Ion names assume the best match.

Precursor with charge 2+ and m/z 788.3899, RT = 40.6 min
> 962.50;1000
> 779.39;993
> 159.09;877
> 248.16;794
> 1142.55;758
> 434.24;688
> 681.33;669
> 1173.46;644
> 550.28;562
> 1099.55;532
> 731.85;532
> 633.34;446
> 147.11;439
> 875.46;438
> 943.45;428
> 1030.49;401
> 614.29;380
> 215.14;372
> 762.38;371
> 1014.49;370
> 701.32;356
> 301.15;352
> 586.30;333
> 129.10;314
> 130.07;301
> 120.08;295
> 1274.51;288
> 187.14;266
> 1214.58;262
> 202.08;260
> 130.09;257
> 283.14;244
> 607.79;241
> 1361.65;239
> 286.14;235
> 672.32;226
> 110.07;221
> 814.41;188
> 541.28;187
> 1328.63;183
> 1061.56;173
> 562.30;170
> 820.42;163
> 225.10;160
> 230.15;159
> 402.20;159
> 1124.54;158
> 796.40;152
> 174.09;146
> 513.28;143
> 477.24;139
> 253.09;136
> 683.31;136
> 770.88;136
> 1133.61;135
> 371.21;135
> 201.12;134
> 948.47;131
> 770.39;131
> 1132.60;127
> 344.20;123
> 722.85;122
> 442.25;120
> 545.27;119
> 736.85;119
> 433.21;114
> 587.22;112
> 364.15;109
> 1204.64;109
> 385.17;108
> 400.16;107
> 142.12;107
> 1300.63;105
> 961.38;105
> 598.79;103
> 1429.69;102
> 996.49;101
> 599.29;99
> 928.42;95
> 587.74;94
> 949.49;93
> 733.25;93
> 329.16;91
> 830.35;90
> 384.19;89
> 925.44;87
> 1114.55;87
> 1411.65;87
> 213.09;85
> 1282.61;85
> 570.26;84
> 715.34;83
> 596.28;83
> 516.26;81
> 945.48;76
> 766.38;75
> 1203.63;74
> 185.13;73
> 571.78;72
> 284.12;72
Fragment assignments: y1 (147.11); y2 (248.16); y3 (434.24); y4 (562.30); y5 (633.34); y6 (762.38); y7 (875.46); y8 (962.50); y9 (1099.55); y9(2+) (550.28); y10 (1214.58); y10(2+) (607.79); y11 (1361.65); y11(2+) (681.33); y12(2+) (731.85); b2 (215.14); b4 (477.24); b5 (614.29); b6 (701.32); b7 (814.41); b8 (943.45); b9 (1014.49); b10 (1142.55); b10(2+) (571.78); b11 (1328.63); b12 (1429.69); b12(2+) (715.34); y1-H2O (129.10); y1-NH3 (130.09); y2-H2O (230.15); y4-NH3 (545.27); y9-H2O(2+) (541.28); y10-H2O(2+) (598.79); y10-NH3(2+) (599.29); y11-H2O(2+) (672.32); y12-H2O(2+) (722.85); b3-H2O (344.20); b5-H2O (596.28); b6-H2O (683.31); b7-H2O (796.40); b8-H2O (925.44); b9-H2O (996.49); b10-H2O (1124.54); a2 (187.14); a5 (586.30); a10 (1114.55); a11 (1300.63); parent-H2O(2+) (779.39); int. SL (201.12); int. HS (225.10); int. DH (253.09); int. TFD (364.15); imm H (110.07); imm F (120.08); imm W (159.09)
Candidates, best first: {"LTFDHSLEAQWTK": "high, 99%"}
Modified residues: none
Calculated monoisotopic mass: 1574.7729 Da
Mass error: -4.9 ppm
Share of listed intensity explained: 72%
Protein: Procathepsin L (CTSL, P07711)
Protein positions: 19-31
Taxon: Homo sapiens
Precursor neutral mass: 1574.765 Da
Stretches of unproven order: none

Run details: The sample derives from Homo sapiens. Frag. method: HCD.